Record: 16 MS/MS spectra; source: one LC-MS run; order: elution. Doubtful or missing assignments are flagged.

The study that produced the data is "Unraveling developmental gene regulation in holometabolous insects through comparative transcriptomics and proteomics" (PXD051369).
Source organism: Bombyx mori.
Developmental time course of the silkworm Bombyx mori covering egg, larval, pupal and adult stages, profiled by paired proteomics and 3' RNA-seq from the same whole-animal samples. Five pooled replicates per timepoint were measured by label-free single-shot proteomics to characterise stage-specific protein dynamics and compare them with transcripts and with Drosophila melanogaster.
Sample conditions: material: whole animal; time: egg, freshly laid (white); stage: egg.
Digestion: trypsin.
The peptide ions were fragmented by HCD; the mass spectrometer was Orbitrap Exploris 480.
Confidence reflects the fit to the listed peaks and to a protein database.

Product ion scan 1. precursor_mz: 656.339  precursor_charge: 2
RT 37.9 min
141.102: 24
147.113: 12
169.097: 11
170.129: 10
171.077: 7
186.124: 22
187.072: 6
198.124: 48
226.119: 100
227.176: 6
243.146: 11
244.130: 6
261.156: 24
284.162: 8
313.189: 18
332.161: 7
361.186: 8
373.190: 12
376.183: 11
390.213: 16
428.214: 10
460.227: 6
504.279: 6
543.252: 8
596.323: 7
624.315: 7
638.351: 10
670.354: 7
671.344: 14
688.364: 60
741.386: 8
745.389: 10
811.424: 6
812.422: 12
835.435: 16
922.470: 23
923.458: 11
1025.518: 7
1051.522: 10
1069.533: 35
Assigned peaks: 147.113 [y1], 226.119 [b2-NH3], 243.146 [b2], 244.130 [y2-NH3], 261.156 [y2], 313.189 [internal PSK], 332.161 [internal SFP], 361.186 [b6²⁺], 373.190 [b3-NH3], 376.183 [y3], 390.213 [b3], 428.214 [internal PSKD], 504.279 [y4], 596.323 [a5], 624.315 [b5], 670.354 [y6-H2O], 671.344 [y6-NH3], 688.364 [y6], 835.435 [y7], 922.470 [y8], 1051.522 [b9], 1069.533 [y9]
Assignment: GK(+57.02)FSFPSKDNK, about even / (+57.02)-GKFSFPSKDNK, less likely
The peaks do not settle the modification site.
Precursor neutral mass: 1310.663 Da

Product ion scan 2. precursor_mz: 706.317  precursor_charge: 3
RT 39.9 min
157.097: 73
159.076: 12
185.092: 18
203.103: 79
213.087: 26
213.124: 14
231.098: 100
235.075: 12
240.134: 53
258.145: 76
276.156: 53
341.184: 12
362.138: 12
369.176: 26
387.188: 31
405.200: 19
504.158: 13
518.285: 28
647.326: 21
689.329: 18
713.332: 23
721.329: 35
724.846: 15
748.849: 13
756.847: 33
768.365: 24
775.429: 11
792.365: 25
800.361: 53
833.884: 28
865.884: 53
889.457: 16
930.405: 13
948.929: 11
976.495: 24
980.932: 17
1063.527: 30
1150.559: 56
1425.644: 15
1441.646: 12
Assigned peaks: 157.097 [b2], 159.076 [internal SA], 203.103 [y3²⁺], 213.087 [internal TE-H2O], 231.098 [internal TE], 235.075 [internal SM(+15.99)], 240.134 [b3-H2O], 258.145 [b3], 276.156 [y2], 362.138 [internal TEM], 369.176 [b4-H2O], 387.188 [b4], 405.200 [y3], 518.285 [y4], 647.326 [y5], 689.329 [y13-CH4SO²⁺], 721.329 [y13²⁺], 724.846 [y14-CH4SO²⁺], 756.847 [y14²⁺], 768.365 [y15-CH4SO²⁺], 800.361 [y15²⁺], 833.884 [y16-CH4SO²⁺], 865.884 [y16²⁺], 889.457 [y7], 930.405 [y17²⁺], 948.929 [y18-CH4SO²⁺], 976.495 [y8], 980.932 [y18²⁺], 1063.527 [y9], 1150.559 [y10], 1441.646 [y13]
Assignment: GVTEMSAGSM(+15.99)SSSNKELEEK, highly likely
Modifications: oxidation on M10; Formula: C83H141N23O37S2; Protein match: Low molecular mass lipoprotein 4 (LP4, Q00801); Precursor neutral mass: 2115.929 Da

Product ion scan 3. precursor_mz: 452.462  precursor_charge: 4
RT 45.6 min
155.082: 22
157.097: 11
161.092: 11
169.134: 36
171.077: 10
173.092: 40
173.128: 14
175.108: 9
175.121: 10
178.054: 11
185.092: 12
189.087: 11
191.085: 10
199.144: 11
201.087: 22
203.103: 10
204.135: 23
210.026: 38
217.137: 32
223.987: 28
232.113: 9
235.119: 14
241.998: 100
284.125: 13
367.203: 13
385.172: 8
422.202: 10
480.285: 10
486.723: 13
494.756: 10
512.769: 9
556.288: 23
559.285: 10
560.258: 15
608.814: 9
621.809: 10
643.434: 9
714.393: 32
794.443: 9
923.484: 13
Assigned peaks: 422.202 [y8²⁺], 486.723 [y9²⁺], 559.285 [b5], 560.258 [y10²⁺]
Assignment: FKPGEEFEED(-18.01)RADGAK, less likely / FKPGEEFEEDRAD(-18.01)GAK, less likely / FKPGEEFEE(-18.01)DRADGAK, less likely
The peaks do not settle the modification site.
Precursor neutral mass: 1805.819 Da

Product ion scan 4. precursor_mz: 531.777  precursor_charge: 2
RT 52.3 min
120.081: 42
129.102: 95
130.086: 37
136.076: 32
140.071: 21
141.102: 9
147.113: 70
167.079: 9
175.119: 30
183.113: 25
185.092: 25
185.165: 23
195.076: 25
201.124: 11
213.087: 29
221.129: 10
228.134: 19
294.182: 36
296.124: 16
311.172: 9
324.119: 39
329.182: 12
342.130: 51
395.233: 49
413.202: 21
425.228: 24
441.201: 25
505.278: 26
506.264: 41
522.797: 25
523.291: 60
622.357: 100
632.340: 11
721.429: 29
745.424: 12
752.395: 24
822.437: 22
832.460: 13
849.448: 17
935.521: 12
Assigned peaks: 120.081 [immonium F], 129.102 [y1-H2O], 130.086 [y1-NH3], 147.113 [y1], 185.092 [a2], 195.076 [b2-H2O], 213.087 [b2], 228.134 [internal VQ], 294.182 [y2], 311.172 [internal VQT-H2O], 324.119 [b3-H2O], 329.182 [internal VQT], 342.130 [b3], 395.233 [y3], 413.202 [a4], 441.201 [b4], 505.278 [y4-H2O], 506.264 [y4-NH3], 523.291 [y4], 622.357 [y5], 721.429 [y6], 832.460 [y7-H2O]
Assignment: ET(-18.01)EVVQTFK, about even / E(-18.01)TEVVQTFK, less likely / ETE(-18.01)VVQTFK, less likely
The peaks do not settle the modification site.
Precursor neutral mass: 1061.539 Da

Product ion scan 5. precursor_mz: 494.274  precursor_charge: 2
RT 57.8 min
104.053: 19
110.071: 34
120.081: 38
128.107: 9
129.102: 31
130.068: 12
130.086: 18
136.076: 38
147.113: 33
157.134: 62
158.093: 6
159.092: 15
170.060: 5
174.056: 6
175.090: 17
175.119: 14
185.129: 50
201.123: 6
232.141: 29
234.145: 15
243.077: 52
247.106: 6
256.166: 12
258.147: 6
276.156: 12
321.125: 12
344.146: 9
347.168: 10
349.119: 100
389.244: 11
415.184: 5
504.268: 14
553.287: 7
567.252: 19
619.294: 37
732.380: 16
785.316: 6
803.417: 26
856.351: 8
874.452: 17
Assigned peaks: 129.102 [y1-H2O], 130.086 [y1-NH3], 147.113 [y1], 157.134 [a2], 185.129 [b2], 256.166 [b3], 258.147 [y2-H2O], 276.156 [y2], 344.146 [internal LN(+0.98)D], 389.244 [y3], 415.184 [internal ALN(+0.98)D], 504.268 [y4], 619.294 [y5], 732.380 [y6], 803.417 [y7], 874.452 [y8]
Assignment: LAALN(+0.98)DIEK, almost certain
Modifications: deamidation on N5; Formula: C43H74N10O16; Protein match: Transaldolase (Q1HPK3); Precursor neutral mass: 986.533 Da

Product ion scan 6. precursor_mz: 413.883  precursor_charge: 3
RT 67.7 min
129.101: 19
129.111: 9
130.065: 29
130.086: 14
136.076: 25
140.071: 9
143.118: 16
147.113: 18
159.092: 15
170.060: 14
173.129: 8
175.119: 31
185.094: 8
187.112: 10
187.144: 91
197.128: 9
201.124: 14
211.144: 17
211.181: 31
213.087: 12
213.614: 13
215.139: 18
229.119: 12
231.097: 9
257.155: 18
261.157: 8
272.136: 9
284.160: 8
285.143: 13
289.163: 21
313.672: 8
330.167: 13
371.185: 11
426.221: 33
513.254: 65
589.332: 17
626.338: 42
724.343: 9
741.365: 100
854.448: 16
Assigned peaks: 173.129 [internal LS-CO], 175.119 [y1], 187.144 [internal TI-CO], 197.128 [internal TI-H2O], 201.124 [internal LS], 213.087 [internal ET-H2O], 213.614 [y3²⁺], 215.139 [internal TI], 229.119 [internal ID], 231.097 [internal ET], 272.136 [y2-NH3], 285.143 [b2], 289.163 [y2], 313.672 [y5²⁺], 330.167 [internal TID], 371.185 [y6²⁺], 426.221 [y3], 513.254 [y4], 626.338 [y5], 724.343 [y6-NH3], 741.365 [y6], 854.448 [y7]
Assignment: (+42.01)-LETIDLSHNR, highly likely
Modifications: acetylation on the N-terminus; Formula: C52H86N16O19; Protein match: Uncharacterized protein (A0A8R1WG48); Precursor neutral mass: 1238.627 Da

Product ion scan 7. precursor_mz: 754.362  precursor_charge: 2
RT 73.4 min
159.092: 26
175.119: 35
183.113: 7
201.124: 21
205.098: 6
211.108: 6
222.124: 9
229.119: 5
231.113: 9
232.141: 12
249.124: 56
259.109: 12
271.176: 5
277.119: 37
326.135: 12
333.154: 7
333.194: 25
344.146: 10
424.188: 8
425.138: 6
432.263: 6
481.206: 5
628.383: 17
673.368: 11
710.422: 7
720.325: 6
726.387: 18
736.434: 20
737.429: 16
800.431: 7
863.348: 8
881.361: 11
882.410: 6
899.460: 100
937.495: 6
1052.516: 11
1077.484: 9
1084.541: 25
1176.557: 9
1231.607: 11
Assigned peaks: 175.119 [y1], 201.124 [internal VE-CO], 205.098 [internal FG], 211.108 [internal VE-H2O], 229.119 [internal VE], 249.124 [a2], 259.109 [b2-H2O], 277.119 [b2], 333.154 [internal FGQ], 424.188 [b3], 481.206 [b4], 673.368 [y6], 899.460 [y8], 1084.541 [y10], 1231.607 [y11]
Assignment: (+42.01)-AYFGQPEGNVVER, highly likely
Modifications: acetylation on the N-terminus; Formula: C67H98N18O22; Protein match: ribose-5-phosphate isomerase (110384695, A0A8R2AI06); Precursor neutral mass: 1506.709 Da

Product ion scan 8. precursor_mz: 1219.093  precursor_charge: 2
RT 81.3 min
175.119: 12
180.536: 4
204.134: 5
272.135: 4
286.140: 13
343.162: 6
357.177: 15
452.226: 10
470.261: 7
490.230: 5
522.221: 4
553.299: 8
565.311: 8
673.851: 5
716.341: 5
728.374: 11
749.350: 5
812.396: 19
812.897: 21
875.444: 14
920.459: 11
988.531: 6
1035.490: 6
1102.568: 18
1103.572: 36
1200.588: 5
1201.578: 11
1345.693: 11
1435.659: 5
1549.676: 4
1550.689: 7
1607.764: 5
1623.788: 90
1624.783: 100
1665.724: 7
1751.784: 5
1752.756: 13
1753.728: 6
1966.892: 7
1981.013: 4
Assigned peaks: 204.134 [y2], 286.140 [b3], 357.177 [b4], 470.261 [b5], 522.221 [y5-NH3], 553.299 [b6-H2O]
Assignment: DGLALTLRDDSNNDGRLAYGDGK at M+1, about even
Precursor neutral mass: 2436.171 Da (M+1 peak)

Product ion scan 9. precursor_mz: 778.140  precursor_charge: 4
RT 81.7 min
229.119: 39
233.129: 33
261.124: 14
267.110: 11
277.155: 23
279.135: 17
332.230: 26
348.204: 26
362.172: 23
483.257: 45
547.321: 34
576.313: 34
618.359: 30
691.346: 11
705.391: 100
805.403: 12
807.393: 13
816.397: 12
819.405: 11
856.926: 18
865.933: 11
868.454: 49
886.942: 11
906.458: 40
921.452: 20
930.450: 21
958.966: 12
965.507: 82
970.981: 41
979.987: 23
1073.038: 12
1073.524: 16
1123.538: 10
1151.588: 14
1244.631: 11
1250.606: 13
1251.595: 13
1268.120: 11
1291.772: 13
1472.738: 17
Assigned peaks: 229.119 [b2], 233.129 [internal PY-CO], 261.124 [internal PY], 332.230 [y2], 348.204 [internal PLH], 483.257 [y8²⁺], 547.321 [y4], 576.313 [b5], 618.359 [y5], 705.391 [y6], 805.403 [b14²⁺], 819.405 [y13²⁺], 868.454 [y7], 886.942 [b15²⁺], 921.452 [b16-H2O²⁺], 930.450 [b16²⁺], 965.507 [y8], 970.981 [b17-H2O²⁺], 979.987 [b17²⁺], 1151.588 [y9], 1472.738 [b13]
Assignment: VEPLHPDQDQTLVHYSVWPYSASQK(+57.02)K, more likely than not / VEPLHPDQDQTLVHYSVWPYSASQKK(+57.02), less likely
The peaks do not settle the modification site.
Precursor neutral mass: 3108.531 Da

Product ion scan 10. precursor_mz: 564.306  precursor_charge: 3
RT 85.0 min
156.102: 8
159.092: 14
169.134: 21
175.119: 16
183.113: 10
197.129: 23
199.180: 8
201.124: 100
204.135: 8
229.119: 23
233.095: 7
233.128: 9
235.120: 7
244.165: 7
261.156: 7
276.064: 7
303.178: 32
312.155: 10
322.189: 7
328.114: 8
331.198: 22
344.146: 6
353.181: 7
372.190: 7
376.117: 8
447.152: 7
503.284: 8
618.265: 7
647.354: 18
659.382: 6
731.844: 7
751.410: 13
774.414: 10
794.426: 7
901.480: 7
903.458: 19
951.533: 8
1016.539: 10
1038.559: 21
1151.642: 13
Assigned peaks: 201.124 [a2], 204.135 [y2], 229.119 [b2], 312.155 [internal DPV], 328.114 [internal DDP], 344.146 [b3], 751.410 [y6], 951.533 [y8], 1038.559 [y9], 1151.642 [y10]
Assignment: IDDPVLSSIAQK(+57.02)YGK, about even / IDDPVLSSIAQKYGK(+57.02), less likely
The peaks do not settle the modification site.
Precursor neutral mass: 1689.896 Da

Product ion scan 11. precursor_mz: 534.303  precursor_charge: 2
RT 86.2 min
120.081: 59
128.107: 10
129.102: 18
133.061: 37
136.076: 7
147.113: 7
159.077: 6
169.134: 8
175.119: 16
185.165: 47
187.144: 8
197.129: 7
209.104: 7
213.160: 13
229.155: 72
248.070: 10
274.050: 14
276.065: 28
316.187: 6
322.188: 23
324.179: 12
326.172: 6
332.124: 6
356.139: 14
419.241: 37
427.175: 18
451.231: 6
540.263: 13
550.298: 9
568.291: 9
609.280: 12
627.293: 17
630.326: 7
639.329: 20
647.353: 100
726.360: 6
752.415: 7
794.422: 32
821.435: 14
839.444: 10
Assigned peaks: 185.165 [a2], 213.160 [b2], 229.155 [y2], 316.187 [y3], 322.188 [internal HAL], 356.139 [internal SMH], 427.175 [internal SMHA], 568.291 [b5], 639.329 [b6], 752.415 [b7], 821.435 [b8-H2O], 839.444 [b8]
Assignment: IVSMHALSPI, highly likely
Modifications: none; Formula: C48H82N12O13S; Protein match: Egg-specific protein (693022, Q17219); Precursor neutral mass: 1066.591 Da

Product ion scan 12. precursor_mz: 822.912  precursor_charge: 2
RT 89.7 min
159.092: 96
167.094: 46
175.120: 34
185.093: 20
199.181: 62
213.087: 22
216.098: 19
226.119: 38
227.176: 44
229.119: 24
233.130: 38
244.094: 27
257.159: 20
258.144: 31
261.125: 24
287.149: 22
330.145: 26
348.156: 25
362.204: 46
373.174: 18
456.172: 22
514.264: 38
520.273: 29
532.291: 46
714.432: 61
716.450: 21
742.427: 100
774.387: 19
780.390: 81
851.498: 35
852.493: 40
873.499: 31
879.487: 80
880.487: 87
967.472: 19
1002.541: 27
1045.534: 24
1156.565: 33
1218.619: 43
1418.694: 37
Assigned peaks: 226.119 [b3-H2O], 373.174 [b4], 514.264 [y5], 873.499 [y8], 1045.534 [y10], 1156.565 [y11-NH3]
Assignment: GSVEVQDGFLVVN(-17.03)GNK, less likely
Precursor neutral mass: 1643.809 Da

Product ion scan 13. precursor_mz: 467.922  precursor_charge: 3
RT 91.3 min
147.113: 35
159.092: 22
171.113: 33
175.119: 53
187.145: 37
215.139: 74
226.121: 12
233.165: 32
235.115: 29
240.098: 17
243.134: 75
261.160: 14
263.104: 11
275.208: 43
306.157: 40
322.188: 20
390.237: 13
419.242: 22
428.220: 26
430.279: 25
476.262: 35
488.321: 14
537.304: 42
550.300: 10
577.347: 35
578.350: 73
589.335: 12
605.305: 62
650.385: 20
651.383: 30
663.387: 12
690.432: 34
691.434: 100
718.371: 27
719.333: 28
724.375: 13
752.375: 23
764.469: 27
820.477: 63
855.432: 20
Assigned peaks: 147.113 [y1], 275.208 [y2], 306.157 [b3], 390.237 [y3], 419.242 [b4], 476.262 [b5], 537.304 [y4], 605.305 [b6], 650.385 [y5], 724.375 [a7], 752.375 [b7]
Assignment: (+26.02)-HAALGEFIFDKK, more likely than not
Precursor neutral mass: 1400.744 Da

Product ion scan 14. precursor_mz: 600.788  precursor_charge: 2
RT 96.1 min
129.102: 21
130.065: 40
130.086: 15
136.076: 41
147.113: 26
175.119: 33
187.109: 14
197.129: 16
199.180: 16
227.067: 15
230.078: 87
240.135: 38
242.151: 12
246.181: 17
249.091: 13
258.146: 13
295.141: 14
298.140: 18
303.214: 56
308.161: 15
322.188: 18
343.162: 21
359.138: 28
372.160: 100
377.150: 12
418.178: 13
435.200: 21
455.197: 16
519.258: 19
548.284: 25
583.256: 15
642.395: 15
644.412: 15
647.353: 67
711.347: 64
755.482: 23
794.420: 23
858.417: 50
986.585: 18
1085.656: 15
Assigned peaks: 136.076 [immonium Y], 175.119 [y1], 230.078 [b2], 343.162 [b3], 418.178 [y3-NH3], 435.200 [y3], 548.284 [y4], 711.347 [y5], 858.417 [y6]
Assignment: DNLFYIYN(-17.03)R, more likely than not
Precursor neutral mass: 1199.561 Da

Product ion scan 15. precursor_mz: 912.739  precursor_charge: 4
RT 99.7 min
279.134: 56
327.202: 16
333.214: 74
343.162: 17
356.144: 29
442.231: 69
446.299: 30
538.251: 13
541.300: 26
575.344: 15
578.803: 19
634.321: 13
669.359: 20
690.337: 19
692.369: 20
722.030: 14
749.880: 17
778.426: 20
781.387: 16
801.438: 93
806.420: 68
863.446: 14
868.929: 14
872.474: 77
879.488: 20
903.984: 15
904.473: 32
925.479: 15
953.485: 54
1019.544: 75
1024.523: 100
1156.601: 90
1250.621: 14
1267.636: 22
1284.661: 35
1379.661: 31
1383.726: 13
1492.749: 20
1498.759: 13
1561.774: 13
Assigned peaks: none made
Assignment: no peptide assigned
Precursor neutral mass: 3646.927 Da

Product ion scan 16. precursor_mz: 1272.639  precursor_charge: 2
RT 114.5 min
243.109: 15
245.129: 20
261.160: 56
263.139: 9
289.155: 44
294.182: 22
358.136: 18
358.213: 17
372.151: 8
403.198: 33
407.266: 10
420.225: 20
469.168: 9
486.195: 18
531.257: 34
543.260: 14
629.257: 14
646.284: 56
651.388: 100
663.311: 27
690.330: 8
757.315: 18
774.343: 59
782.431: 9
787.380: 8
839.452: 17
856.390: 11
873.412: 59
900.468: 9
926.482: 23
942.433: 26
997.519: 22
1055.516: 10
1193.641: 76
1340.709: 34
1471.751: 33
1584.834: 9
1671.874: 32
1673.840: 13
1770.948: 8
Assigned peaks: 243.109 [internal NQ], 245.129 [internal FP], 261.160 [a2], 289.155 [b2], 294.182 [y2], 358.136 [internal NQD], 358.213 [internal PFI], 372.151 [internal QDQ], 403.198 [b3], 407.266 [y3], 486.195 [internal NQDQ], 531.257 [b4], 543.260 [internal PVASGM], 629.257 [b5-NH3], 646.284 [b5], 651.388 [y5], 757.315 [b6-NH3], 774.343 [b6], 782.431 [y6], 839.452 [y7], 856.390 [b7-NH3], 873.412 [b7], 926.482 [y8], 942.433 [b8-H2O], 997.519 [y9], 1055.516 [b9-H2O], 1193.641 [y11], 1340.709 [y12], 1471.751 [y13], 1584.834 [y14], 1671.874 [y15], 1770.948 [y16]
Assignment: (+26.02)-VYNQDQVSIMFPVASGMPFIFK, highly likely
Modifications: an acetaldehyde adduct on the N-terminus; Precursor neutral mass: 2543.263 Da